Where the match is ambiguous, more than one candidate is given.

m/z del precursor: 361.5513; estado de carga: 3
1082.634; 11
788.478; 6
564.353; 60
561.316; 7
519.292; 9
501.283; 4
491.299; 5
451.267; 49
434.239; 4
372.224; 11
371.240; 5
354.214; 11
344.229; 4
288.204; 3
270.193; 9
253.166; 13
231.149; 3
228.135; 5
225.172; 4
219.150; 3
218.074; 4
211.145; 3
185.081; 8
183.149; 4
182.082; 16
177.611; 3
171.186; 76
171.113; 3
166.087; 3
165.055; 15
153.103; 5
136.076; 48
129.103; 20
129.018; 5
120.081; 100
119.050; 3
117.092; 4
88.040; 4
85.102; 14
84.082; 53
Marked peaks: y1 +Y 182.082 | y3 +RI 451.267 | y4 +L 564.353 | b4 372.224 | b5 +F 519.292 | b7 +LR 788.478 | y3-17 434.239 | b2-17 211.145 | b4-18 354.214 | b4-18^2+ 177.611 | b5-18 501.283 | a4 344.229 | a5 491.299 | precursor 1082.634 | internal LR 270.193 | immonium K-17 84.082 | immonium F 120.081 | immonium Y 136.076
What it could be: {"KVGSFLRIY": 0.99}
Modified residues: none; Theoretical neutral mass: 1081.6284 Da; Matched intensity: 66%; Bonds covered: 5 of 8; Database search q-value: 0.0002; Taxon: Homo sapiens; Order not fixed by the main ion series: K1-S4

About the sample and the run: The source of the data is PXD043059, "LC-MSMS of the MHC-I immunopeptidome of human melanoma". Source organism: Homo sapiens. Sample conditions: extract: MHC class I immunoprecipitated peptides. Which protease was used? None; the peptides were measured undigested. Acquisition instrument: orbitrap.